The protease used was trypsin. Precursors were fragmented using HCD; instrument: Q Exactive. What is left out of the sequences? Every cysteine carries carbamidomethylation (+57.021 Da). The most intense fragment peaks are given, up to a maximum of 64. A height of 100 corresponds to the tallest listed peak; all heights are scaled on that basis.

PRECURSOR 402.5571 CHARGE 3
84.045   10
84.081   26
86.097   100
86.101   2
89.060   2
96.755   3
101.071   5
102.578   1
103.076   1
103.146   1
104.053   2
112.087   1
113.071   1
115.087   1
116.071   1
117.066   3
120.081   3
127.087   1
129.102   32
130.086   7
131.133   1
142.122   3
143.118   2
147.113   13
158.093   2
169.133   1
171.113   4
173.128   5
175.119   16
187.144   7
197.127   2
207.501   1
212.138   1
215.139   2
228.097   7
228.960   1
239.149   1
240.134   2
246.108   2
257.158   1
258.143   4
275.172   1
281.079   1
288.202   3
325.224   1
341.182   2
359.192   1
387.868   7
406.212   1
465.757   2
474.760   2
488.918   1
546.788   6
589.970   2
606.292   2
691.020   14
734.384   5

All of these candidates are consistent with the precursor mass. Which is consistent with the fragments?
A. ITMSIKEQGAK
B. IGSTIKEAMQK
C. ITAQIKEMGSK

B = IGSTIKEAMQK. Matching the b and y ions to the spectrum gives 4 for A, 10 for B and 3 for C.

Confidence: 0.99
Fragment ions: E-H2O immonium at 84.045; K-NH3 immonium at 84.081; L/I immonium at 86.097; Q immonium at 101.071; M immonium at 104.053; y1-H2O at 129.102; y1-NH3 at 130.086; a2 at 143.118; y1 at 147.113; b2 at 171.113; internal TI-CO at 187.144; internal TI-H2O at 197.127; internal TI at 215.139; internal GST-H2O at 228.097; b3-H2O at 240.134; internal GST at 246.108; y2-H2O at 257.158; b3 at 258.143; y2 at 275.172; b4-H2O at 341.182; b4 at 359.192; y3 at 406.212; y8-H2O^2 at 465.757; y8^2 at 474.760; y10^2 at 546.788; y5 at 606.292; y6 at 734.384